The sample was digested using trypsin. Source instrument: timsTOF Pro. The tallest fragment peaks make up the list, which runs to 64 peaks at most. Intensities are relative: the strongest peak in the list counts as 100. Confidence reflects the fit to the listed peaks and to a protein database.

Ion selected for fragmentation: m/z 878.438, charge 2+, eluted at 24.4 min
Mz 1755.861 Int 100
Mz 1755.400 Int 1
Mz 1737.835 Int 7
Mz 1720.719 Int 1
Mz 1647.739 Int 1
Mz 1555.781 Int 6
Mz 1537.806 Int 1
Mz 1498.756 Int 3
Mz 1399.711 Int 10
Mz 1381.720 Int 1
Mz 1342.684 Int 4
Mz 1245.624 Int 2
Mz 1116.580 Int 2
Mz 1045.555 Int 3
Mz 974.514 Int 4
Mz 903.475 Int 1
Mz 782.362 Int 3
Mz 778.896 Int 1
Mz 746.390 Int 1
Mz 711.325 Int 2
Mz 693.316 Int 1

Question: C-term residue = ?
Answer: Lysine (K).

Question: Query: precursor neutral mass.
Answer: M = (m/z − 1.00728) × 2 = 1754.861 Da.

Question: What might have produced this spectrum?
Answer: EAGVGPEAAANTEAVIEK
Conf.: 0.99
Other possibilities: none found

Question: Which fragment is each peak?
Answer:
  693.316 b8-H2O
  711.325 b8
  782.362 b9
  903.475 y8
  974.514 y9
  1045.555 y10
  1116.580 y11
  1245.624 y12
  1342.684 y13
  1399.711 y14
  1498.756 y15
  1537.806 y16-H2O
  1555.781 y16
  1755.861 parent

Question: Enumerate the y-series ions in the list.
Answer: y8, y9, y10, y11, y12, y13, y14, y15 and y16.

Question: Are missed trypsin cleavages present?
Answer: Count: 0.

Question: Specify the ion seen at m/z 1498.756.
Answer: You are looking at y15 at m/z 1498.756, which corresponds to the last 15 residues (VGPEAAANTEAVIEK), charge 1+.